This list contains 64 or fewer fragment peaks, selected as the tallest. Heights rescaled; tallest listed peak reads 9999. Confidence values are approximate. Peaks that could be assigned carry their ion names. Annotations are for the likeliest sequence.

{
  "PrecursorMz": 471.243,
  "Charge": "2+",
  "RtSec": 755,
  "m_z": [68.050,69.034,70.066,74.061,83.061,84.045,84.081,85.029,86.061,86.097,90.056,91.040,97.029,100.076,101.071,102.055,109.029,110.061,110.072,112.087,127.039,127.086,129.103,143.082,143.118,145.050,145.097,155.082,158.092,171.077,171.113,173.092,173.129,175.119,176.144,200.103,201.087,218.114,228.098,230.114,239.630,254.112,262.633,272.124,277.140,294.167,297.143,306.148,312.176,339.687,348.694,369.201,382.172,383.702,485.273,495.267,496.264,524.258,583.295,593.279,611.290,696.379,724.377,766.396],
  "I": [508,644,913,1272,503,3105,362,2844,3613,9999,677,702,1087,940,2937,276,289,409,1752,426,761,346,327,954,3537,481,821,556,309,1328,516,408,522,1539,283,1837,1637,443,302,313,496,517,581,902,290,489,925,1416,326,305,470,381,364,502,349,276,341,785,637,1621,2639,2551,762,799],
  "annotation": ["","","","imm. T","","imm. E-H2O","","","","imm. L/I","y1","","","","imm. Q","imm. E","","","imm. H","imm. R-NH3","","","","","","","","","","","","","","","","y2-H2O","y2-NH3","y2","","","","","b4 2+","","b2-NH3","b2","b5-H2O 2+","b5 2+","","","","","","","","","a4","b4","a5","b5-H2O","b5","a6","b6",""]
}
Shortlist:
  RHTESIQA | confident, 98%
Share of listed intensity explained: 54%
Bond coverage: 5 of 7
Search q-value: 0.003
Specificity: one end was not made by the enzyme

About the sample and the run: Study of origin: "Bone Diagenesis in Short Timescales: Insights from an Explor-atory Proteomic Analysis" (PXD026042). The sample comes from Rattus rattus. Sample details: material: limb bone; extract: acid-insoluble guanidine hydrochloride extract. The digest was prepared with trypsin. Measurements were performed with Q Exactive HF as the instrument.